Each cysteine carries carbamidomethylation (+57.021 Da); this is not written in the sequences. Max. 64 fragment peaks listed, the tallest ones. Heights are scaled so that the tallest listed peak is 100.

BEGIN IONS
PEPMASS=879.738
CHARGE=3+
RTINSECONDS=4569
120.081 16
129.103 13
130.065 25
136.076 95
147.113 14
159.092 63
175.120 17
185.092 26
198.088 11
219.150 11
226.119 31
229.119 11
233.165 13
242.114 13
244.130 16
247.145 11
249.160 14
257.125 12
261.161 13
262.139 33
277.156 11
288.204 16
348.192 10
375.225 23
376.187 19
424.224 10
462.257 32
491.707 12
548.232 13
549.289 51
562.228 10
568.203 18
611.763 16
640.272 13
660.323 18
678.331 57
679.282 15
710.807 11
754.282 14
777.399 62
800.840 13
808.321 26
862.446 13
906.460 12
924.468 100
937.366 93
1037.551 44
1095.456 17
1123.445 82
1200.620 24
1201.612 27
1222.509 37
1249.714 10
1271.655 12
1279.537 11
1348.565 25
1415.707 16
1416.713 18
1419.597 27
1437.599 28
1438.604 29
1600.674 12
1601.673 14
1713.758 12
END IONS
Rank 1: [+43.0058]-AAGQNGHEEWVGSAYLFVESSLDK, probability 0.90
Modifications: carbamylation on the N-terminus; Calculated monoisotopic mass: 2636.2143 Da; Share of listed intensity explained: 85%; Protein: Tumor necrosis factor receptor type 1-associated DEATH domain protein (TRADD, Q15628); Precursor neutral mass: 2636.192 Da
Explained peaks:
* 120.08 = imm. F
* 129.10 = y(1)-H2O+
* 136.08 = imm. Y
* 147.11 = y(1)+
* 159.09 = imm. W
* 219.15 = FV-CO internal
* 229.12 = VE internal
* 233.17 = LF-CO internal
* 244.13 = y(2)-H2O+
* 247.15 = FV internal
* 249.16 = YL-CO internal
* 257.13 = AGQ internal
* 261.16 = LF internal
* 262.14 = y(2)+
* 277.16 = YL internal
* 348.19 = AYL internal
* 375.23 = y(3)+
* 376.19 = FVE internal
* 424.22 = YLF internal
* 462.26 = y(4)+
* 549.29 = y(5)+
* 562.23 = b(10)++
* 611.76 = b(11)++
* 640.27 = b(12)++
* 660.32 = y(6)-H2O+
* 678.33 = y(6)+
* 679.28 = b(7)+
* 710.81 = b(14)-NH3++
* 777.40 = y(7)+
* 800.84 = b(15)++
* 808.32 = b(8)+
* 906.46 = y(8)-H2O+
* 924.47 = y(8)+
* 937.37 = b(9)+
* 1037.55 = y(9)+
* 1095.46 = a(10)+
* 1123.45 = b(10)+
* 1200.62 = y(10)+
* 1222.51 = b(11)+
* 1271.66 = y(11)+
* 1279.54 = b(12)+
* 1348.57 = b(13)-H2O+
* 1415.71 = y(13)+
* 1416.71 = y(13)+ iso1
* 1419.60 = b(14)-H2O+
* 1437.60 = b(14)+
* 1438.60 = b(14)+ iso1
* 1600.67 = b(15)+
* 1601.67 = b(15)+ iso1
* 1713.76 = b(16)+

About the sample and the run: The sample is from Homo sapiens. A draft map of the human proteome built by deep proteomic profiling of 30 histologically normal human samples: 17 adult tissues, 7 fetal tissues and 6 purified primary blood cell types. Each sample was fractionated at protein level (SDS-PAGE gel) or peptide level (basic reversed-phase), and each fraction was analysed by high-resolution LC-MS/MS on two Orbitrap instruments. The sample: clinical group: histologically normal; time: adult; material: CD4+ T cells; extract: basic reversed-phase peptide fractionation; method: basic reversed-phase fractionation, LTQ Orbitrap Elite; fraction: 11. enzyme=trypsin. Fragmentation: HCD.